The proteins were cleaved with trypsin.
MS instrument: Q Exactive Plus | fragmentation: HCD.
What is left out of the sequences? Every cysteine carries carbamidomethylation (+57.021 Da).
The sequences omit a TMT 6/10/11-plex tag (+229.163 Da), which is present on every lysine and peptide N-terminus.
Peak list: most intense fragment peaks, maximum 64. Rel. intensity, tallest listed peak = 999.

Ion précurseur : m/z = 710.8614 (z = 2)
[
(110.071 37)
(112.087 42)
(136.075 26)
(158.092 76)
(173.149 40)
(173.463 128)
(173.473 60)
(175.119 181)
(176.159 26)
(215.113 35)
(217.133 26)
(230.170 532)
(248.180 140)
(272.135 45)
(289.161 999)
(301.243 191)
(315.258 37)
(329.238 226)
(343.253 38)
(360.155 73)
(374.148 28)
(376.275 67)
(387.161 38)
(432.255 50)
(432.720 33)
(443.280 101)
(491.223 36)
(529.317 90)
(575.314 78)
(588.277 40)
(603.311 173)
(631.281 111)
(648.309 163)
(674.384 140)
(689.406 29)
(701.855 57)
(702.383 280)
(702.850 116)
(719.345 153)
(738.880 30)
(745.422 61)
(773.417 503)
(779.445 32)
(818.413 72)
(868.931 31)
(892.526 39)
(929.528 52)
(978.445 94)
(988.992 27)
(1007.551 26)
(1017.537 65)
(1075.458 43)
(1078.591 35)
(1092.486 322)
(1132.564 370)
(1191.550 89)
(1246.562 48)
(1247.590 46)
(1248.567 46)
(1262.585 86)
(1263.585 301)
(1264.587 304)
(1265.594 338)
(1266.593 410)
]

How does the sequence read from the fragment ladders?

The precursor appears at m/z 710.8614 with charge 2+; its neutral mass is 1419.708 Da.

y-ion ladder, read starting at the C-terminus, from H2O plus a proton (19.018):
y1 175.119: +156.101 = R
y(n) 289.161: +114.042 = tentatively N, or G + G
y(n) 648.309: +359.148 = an unassigned stretch
y(n) 719.345: +71.036 = A
y(n) 818.413: +99.068 = V
y(n) 978.445: +160.032 = C(+57.02)
y(n) 1092.486: +114.041 = N
Whole peptide (MH+) minus the last y ion: 328.23 = V with the terminal +229.16

b ions: N-terminus first, starting mass one proton (1.007):
b1 329.238: +328.231 = V with the terminal +229.16
b2 443.280: +114.042 = N
b3 603.311: +160.031 = C(+57.02)
b4 702.383: +99.072 = V
b5 773.417: +71.034 = A
b7 1017.537: +244.120 = a gap consistent with F + P, or L/I + M
b8 1132.564: +115.027 = D
Spacing between the final b ion and MH+ minus water: 270.14 = a gap consistent with N + R

Together the steps give VNCVA[244.120]D[114.042]R, with each open stretch written as its mass.

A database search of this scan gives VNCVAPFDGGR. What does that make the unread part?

244.120: PF, 244.121 by calculation
114.042: GG, 114.043 by calculation
The whole peptide comes to 1419.713 Da, against 1419.708 measured.

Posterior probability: 99%
Labelled peaks: {"y1": 175.119, "y3": 289.161, "y6": 648.309, "y7": 719.345, "y8": 818.413, "y9": 978.445, "y10": 1092.486, "b1": 329.238, "b2": 443.280, "b3": 603.311, "b4": 702.383, "b5": 773.417, "b7": 1017.537, "b8": 1132.564, "y1-NH3": 158.092, "y2-NH3": 215.113, "y3-NH3": 272.135, "y4-NH3": 387.161, "y6-NH3": 631.281, "y10-NH3": 1075.458, "a1": 301.243, "a3": 575.314, "a4": 674.384, "a5": 745.422, "parent-H2O 2+": 701.855, "internal PFD": 360.155, "internal NCV": 374.148, "R-NH3 immonium": 112.087, "intact tag": 230.170}